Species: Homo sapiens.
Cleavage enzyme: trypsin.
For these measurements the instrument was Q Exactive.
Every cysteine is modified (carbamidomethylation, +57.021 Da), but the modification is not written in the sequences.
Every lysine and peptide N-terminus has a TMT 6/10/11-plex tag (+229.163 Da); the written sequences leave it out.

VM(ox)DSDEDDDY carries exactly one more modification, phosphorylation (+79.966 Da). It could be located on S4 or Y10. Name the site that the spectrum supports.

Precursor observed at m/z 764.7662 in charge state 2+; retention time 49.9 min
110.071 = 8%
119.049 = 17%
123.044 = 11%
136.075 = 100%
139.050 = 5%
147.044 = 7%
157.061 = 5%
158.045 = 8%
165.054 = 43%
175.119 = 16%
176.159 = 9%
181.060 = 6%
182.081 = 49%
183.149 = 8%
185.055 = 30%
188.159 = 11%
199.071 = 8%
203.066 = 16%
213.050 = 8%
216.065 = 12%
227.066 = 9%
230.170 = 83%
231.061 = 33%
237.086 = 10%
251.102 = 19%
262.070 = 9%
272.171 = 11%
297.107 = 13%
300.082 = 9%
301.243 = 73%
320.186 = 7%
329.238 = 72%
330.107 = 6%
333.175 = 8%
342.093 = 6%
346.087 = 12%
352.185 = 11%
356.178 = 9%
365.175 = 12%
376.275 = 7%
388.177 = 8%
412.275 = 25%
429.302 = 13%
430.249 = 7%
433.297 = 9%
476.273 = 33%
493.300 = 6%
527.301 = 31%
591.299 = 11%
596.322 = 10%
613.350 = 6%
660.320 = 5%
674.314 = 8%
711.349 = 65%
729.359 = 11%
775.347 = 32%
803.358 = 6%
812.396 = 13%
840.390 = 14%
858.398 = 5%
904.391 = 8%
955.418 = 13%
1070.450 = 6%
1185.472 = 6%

The modification must be on S4, not on Y10, to fit y1 at 182.081 and y2 at 297.107. It is on S4, making the peptide VM(ox)DS(ph)DEDDDY.

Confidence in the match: very high, 99%
Peak assignments: 136.075 = Y immonium, 182.081 = y1, 230.170 = whole tag, 297.107 = y2, 301.243 = a1, 329.238 = b1, 346.087 = int DDD, 412.275 = b2-64, 476.273 = b2, 527.301 = b3-64, 591.299 = b3, 660.320 = b4-98, 775.347 = b5-98, 904.391 = b6-98